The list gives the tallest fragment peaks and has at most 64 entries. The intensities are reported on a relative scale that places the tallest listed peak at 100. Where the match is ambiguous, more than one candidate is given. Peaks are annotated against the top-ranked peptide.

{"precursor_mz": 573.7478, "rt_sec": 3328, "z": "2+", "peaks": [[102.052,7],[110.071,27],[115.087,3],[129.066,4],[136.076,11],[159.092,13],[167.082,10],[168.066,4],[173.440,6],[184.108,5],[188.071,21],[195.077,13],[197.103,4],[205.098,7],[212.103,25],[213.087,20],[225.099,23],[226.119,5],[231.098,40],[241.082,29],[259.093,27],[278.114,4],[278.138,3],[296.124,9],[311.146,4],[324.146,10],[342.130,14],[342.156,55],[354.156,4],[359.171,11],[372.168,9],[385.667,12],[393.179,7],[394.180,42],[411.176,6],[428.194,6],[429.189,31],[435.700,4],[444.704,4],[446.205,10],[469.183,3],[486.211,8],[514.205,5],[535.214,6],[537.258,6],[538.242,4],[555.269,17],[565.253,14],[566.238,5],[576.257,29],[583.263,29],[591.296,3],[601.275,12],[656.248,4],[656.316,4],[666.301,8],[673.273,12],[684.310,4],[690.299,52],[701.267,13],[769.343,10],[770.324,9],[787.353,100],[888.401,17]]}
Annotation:
y1	205.098
y2	342.156
y3	429.189
y4	576.257
y5	690.299
y6	787.353
y6^2	394.180
y7	888.401
y7^2	444.704
b2	259.093
y2-H2O	324.146
y3-H2O	411.176
y5-NH3	673.273
y6-H2O	769.343
y6-NH3	770.324
y6-NH3^2	385.667
y7-H2O^2	435.700
b2-H2O	241.082
b3-H2O	342.130
a2	231.098
PN-CO internal	184.108
SH-CO internal	197.103
PN internal	212.103
SH internal	225.099
FSH-H2O internal	354.156
PNF internal	359.171
FSH internal	372.168
PNFS internal	446.205
NFSH internal	486.211
PNFSH internal	583.263
imm(H)	110.071
imm(W)	159.092
ID: EETPNFSHW
Assignment confidence: 0.99
Alternatives: none found
Chemical formula: C52H67N13O17 | Mass error: +2.8 ppm | Share of listed intensity explained: 73% | Backbone bonds with an ion: 7 of 8 | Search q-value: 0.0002 | Protein: InaD-like protein (PATJ, Q8NI35) | Organism: Homo sapiens | Residues whose order the peaks leave open: none

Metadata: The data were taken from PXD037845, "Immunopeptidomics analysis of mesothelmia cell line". In terms of species, the sample is from Homo sapiens. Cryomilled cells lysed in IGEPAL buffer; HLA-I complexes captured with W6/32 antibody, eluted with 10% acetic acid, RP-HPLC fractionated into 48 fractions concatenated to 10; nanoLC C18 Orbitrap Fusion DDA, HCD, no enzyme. Was there a digestion step? No, the peptides were measured without protease treatment. The instrument was Orbitrap Fusion.